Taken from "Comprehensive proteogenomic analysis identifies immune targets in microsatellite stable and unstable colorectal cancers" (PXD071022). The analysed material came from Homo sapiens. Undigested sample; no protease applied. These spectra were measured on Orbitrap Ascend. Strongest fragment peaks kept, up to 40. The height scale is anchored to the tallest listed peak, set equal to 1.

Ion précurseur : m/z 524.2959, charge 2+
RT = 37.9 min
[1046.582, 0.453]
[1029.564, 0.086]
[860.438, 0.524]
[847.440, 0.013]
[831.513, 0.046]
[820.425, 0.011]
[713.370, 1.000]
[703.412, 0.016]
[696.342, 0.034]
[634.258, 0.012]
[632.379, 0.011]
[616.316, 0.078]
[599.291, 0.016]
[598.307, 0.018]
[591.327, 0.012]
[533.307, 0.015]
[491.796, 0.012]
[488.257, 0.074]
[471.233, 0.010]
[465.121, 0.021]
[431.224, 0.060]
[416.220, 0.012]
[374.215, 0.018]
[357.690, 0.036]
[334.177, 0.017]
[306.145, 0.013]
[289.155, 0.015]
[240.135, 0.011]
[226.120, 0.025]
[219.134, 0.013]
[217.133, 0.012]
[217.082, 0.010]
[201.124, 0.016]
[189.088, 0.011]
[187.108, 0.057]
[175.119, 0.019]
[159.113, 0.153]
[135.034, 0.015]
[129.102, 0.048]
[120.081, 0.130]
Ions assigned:
ion	m/z
y2	306.145
y4	533.307
y5	632.379
y6	703.412
y7	831.513
b2	217.082
b4	416.220
a2	189.088
Candidate: SEKAVVKTW [0.90]
Molecular formula: C48H78N12O14
Calculated monoisotopic mass: 1046.5760 Da
Precursor mass error: +1.1 ppm
Intensity explained: 4%
Protein match: Tumor necrosis factor receptor superfamily member EDAR (EDAR, Q9UNE0)
Location: 366-374
Taxon: Homo sapiens